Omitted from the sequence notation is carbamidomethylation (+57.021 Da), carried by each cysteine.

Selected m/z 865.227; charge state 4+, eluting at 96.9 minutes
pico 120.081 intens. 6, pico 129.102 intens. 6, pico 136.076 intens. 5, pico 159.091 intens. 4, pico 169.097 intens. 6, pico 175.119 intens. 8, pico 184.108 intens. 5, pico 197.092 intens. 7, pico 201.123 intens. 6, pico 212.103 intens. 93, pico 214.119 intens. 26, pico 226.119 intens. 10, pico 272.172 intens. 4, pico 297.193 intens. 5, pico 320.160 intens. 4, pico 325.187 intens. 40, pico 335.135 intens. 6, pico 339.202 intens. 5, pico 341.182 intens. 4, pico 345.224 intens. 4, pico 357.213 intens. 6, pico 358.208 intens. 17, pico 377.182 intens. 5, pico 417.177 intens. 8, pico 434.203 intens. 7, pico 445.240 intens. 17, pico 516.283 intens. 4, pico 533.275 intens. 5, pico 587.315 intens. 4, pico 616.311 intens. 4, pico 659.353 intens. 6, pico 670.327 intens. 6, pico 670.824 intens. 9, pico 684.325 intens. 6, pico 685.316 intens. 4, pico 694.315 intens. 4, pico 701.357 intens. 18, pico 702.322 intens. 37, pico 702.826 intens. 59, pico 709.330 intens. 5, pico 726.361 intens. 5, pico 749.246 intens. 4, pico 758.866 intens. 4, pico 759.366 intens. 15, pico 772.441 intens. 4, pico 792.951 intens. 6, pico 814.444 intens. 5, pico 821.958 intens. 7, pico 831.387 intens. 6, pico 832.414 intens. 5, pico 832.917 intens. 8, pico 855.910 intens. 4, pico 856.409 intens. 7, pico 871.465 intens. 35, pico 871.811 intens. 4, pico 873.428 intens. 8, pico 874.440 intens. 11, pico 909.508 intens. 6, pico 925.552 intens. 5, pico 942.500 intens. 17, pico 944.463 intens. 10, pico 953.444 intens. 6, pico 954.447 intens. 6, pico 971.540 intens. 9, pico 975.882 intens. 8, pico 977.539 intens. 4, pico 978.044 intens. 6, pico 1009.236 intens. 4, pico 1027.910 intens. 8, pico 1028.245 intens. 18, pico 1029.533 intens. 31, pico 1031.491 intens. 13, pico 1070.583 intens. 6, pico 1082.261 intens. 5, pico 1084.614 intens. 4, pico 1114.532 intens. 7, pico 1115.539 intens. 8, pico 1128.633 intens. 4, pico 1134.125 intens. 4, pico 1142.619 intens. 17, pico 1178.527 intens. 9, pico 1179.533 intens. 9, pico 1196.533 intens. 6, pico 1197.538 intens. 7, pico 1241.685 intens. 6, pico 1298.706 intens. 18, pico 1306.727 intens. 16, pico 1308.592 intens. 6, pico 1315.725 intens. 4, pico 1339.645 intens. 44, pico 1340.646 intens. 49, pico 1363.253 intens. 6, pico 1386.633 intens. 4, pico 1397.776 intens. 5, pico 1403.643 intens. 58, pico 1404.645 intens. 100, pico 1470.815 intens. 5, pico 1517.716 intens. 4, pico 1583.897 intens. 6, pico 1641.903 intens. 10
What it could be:
1. VNYGVTVLPTFKGQPSKPFVGVLSAGINAASPNK: 0.99
Mods: none; Chemical formula: C159H253N41O45; Theoretical neutral mass: 3456.8769 Da; Protein: Maltose/maltodextrin-binding periplasmic protein (malE, P0AEX9); Location: 266-299; Taxon: Escherichia coli
Identified fragments:
120.081 → imm(F)
129.102 → y1-H2O
136.076 → imm(Y)
197.092 → b2-NH3
214.119 → b2
320.160 → int YGV
335.135 → int NYG
341.182 → y3-NH3
357.213 → int GVTV
358.208 → y3
377.182 → b3
417.177 → b4-NH3
434.203 → b4
445.240 → y4
516.283 → y5
533.275 → b5
587.315 → y6
616.311 → b6-H2O
659.353 → int PTFKGQ
684.325 → y7-NH3
701.357 → y7
814.444 → y8
871.465 → y9
942.500 → y10
975.882 → y29^3+
977.539 → y20^2+
978.044 → y20^2+ iso1
1027.910 → y31^3+
1028.245 → y31^3+ iso1
1029.533 → y11
1082.261 → y32^3+
1134.125 → y23^2+
1142.619 → y12
1241.685 → y13
1298.706 → y14
1363.253 → y27^2+
1397.776 → y15
1641.903 → y17

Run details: Origin (species): Homo sapiens. Conditions of this sample: material: recombinant DNMT3A1 (1-427) in complex with H3Kc36me2 nucleosomes; treatment: EDC/sulfo-NHS cross-linking; extract: gel bands above DNMT3A1 1-427, tryptic digest. Digestion was done with trypsin. Mass spectrometer: Orbitrap Fusion Lumos.